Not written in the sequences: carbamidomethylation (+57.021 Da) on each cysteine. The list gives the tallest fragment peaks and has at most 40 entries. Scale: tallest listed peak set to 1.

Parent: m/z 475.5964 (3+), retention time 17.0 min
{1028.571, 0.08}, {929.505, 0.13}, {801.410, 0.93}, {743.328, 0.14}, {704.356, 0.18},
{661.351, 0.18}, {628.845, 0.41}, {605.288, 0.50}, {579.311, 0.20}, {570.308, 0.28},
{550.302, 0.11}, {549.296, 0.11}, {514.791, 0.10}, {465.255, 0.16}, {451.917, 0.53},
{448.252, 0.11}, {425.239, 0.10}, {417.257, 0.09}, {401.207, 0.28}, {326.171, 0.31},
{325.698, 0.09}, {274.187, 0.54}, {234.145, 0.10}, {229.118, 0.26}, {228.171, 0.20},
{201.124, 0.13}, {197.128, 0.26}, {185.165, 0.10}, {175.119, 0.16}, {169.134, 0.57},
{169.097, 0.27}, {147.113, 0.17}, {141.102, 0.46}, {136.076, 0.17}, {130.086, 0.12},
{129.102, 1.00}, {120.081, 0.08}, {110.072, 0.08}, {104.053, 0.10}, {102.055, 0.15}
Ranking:
#1 APVEVKPVGGEQSK (confidence 0.99)
PTMs: none | Molecular formula: C62H105N17O21 | Theoretical neutral mass: 1423.7671 Da | Precursor error: +0.2 ppm | Backbone bonds with an ion: 10 of 13 | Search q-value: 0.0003 | Protein match: carbonic anhydrase (Rv3273, P96878) | Taxon: Mycobacterium tuberculosis
Ion assignments: 147.113 (y1), 234.145 (y2), 605.288 (y6), 704.356 (y7), 801.410 (y8), 401.207 (y8^2+), 929.505 (y9), 465.255 (y9^2+), 1028.571 (y10), 514.791 (y10^2+), 579.311 (y11^2+), 628.845 (y12^2+), 451.917 (y13^3+), 169.097 (b2), 129.102 (y1-H2O), 130.086 (y1-NH3), 570.308 (y11-H2O^2+), 141.102 (a2), 169.134 (int. PV-CO), 197.128 (int. PV), 201.124 (int. VE-CO), 228.171 (int. VK), 229.118 (int. VE), 326.171 (int. PVE), 425.239 (int. PVEV), 102.055 (immonium E)

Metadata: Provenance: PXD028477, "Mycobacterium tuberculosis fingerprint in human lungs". Organisms in this study: Homo sapiens and Mycobacterium tuberculosis H37Rv. Proteolytic enzyme: trypsin. The experiment used Q Exactive HF-X as its mass spectrometer.